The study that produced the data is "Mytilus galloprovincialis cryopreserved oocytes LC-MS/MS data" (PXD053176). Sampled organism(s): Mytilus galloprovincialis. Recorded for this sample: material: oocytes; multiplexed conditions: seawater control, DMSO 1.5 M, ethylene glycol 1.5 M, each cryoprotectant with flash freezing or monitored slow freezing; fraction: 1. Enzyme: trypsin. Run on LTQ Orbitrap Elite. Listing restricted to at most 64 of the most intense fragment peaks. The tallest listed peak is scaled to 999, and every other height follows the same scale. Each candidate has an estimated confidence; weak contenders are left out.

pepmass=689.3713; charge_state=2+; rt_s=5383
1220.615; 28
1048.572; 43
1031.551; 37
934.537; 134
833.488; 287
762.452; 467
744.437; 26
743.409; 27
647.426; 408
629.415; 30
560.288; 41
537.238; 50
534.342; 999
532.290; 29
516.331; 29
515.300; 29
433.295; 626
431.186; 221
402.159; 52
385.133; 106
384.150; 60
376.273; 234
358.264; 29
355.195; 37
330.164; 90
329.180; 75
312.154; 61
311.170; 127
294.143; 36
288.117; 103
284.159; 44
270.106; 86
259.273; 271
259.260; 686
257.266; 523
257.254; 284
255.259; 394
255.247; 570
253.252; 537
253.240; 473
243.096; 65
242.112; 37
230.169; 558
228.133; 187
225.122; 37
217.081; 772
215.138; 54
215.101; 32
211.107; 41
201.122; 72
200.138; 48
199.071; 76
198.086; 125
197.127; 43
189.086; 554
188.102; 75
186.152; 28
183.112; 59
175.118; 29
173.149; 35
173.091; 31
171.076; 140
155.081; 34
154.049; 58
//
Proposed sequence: SELNTADITGK[+229.1629]
Match confidence: 99%
Not ruled out: none close
Modifications: a TMT 6/10/11-plex tag on K11; Calculated monoisotopic mass: 1376.7350 Da; Precursor mass error: -5.1 ppm; Explained intensity: 54%; Cleavages seen: 9 of 10; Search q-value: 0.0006; Protein: Uncharacterized protein (MGAL_10B007857, A0A8B6DKJ4); Protein positions: 314-324; Stretches of unproven order: S1-E2
Annotation: 534.342 y3 | 217.081 b2 | 433.295 y2 | 230.169 tag ion | 189.086 a2 | 762.452 y5 | 647.426 y4 | 833.488 y6 | 376.273 y1 | 228.133 LN internal | 934.537 y7 | 311.170 LNT-H2O internal | 288.117 TAD internal | 330.164 b3 | 270.106 TAD-H2O internal | 199.071 b2-H2O | 329.180 LNT internal | 312.154 b3-H2O | 215.138 IT internal | 402.159 NTAD internal | 200.138 LN-CO internal | 1048.572 y8 | 197.127 IT-H2O internal | 1031.551 y8-NH3 | 155.081 TA-H2O internal | 173.091 TA internal | 629.415 y4-H2O | 516.331 y3-H2O | 358.264 y1-H2O | 744.437 y5-H2O